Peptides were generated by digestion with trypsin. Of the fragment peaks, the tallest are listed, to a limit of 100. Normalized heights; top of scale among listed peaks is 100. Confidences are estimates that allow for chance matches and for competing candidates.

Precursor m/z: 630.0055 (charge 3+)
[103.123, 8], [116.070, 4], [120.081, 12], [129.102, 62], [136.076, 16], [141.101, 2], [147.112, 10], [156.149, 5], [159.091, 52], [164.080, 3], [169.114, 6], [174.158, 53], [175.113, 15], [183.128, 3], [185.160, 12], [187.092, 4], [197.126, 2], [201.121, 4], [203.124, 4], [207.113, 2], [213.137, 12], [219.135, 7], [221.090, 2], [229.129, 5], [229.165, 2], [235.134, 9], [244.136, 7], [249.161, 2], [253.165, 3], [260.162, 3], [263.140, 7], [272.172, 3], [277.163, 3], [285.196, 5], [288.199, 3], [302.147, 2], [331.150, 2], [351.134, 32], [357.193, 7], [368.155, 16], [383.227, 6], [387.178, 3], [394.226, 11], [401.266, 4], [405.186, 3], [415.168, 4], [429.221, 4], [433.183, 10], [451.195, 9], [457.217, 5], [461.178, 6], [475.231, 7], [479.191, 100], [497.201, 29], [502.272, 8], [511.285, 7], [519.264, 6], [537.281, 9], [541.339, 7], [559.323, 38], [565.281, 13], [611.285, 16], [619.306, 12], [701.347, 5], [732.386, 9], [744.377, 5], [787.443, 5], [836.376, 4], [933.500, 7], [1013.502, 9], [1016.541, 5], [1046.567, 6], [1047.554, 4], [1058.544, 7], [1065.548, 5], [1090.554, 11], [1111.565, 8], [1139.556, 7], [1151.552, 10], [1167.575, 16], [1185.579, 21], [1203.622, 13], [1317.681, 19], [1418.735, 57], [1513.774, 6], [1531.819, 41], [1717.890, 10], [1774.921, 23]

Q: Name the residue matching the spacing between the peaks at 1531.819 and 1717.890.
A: For a gap of 186.071, the match is tryptophan (W), with residue mass 186.079.

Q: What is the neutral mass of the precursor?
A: In daltons, 1886.995, from (m/z − 1.00728) × 3.

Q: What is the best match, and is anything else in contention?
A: LGWLTNLSTDTGANLRR
Probability correct: 99%

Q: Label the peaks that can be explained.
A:
159.091,immonium W
357.193,b3
394.226,y7(2+)
502.272,y9(2+)
537.281,y10-NH3(2+)
701.347,y13-NH3(2+)
787.443,y7
1090.554,y10
1185.579,b11-NH3
1203.622,y11
1317.681,y12
1418.735,y13
1531.819,y14
1717.890,y15
1774.921,y16

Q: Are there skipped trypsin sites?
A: 1, namely after R16.

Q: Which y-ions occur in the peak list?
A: y7, y9, y10, y11, y12, y13, y14, y15 and y16.